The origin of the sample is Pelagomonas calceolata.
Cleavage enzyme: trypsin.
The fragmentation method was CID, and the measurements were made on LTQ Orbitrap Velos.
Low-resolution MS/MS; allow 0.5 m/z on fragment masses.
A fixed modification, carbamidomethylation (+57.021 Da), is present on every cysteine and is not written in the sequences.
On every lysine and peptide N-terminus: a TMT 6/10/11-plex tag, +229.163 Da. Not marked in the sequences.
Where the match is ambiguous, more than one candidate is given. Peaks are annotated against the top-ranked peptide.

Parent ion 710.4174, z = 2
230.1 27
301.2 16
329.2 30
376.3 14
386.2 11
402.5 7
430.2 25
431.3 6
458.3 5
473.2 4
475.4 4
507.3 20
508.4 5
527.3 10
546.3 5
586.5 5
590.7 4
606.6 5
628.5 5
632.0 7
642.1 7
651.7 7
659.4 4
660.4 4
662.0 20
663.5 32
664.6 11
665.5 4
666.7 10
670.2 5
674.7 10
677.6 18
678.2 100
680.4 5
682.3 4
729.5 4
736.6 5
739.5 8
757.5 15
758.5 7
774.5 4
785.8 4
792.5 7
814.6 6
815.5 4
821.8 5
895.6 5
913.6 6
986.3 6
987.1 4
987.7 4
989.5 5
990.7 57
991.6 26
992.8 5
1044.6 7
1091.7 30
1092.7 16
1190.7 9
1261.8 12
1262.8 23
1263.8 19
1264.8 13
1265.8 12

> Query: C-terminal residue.
K = lysine.

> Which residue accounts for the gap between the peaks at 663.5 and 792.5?
The distance between the peaks is 129.0, which fits the residue mass of glutamate (E), 129.0.

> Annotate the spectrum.
376.3 is y1 +K, 507.3 is y2 +M, 606.6 is y3 +V, 663.5 is y4 +G, 792.5 is y5 +E, 990.7 is y7 +PT, 1091.7 is y8 +T, 546.3 is y8++, 329.2 is b1 +V, 430.2 is b2 +T, 527.3 is b3 +P, 628.5 is b4 +T, 757.5 is b5 +E, 814.6 is b6 +G, 913.6 is b7 +V, 1044.6 is b8 +M, 774.5 is y5-H2O, 895.6 is b7-H2O, 301.2 is a1, 402.5 is a2, 729.5 is a5, 431.3 is b2 iso1, 508.4 is y2 iso1, 664.6 is y4 iso1, 758.5 is b5 iso1, 815.5 is b6 iso1, 991.6 is y7 iso1, 1092.7 is y8 iso1

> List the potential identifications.
VTPTEGVMK
Probability correct: 0.99
Competing matches: none in contention

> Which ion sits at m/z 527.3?
The identity of the m/z 527.3 peak is b3: the first 3 residues (VTP), charge 1+.

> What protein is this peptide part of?
Uncharacterized protein (PECAL_4P14990, A0A8J2SKS6), residues 2584 to 2592.

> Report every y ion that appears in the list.
y1, y2, y3, y4, y5, y7 and y8.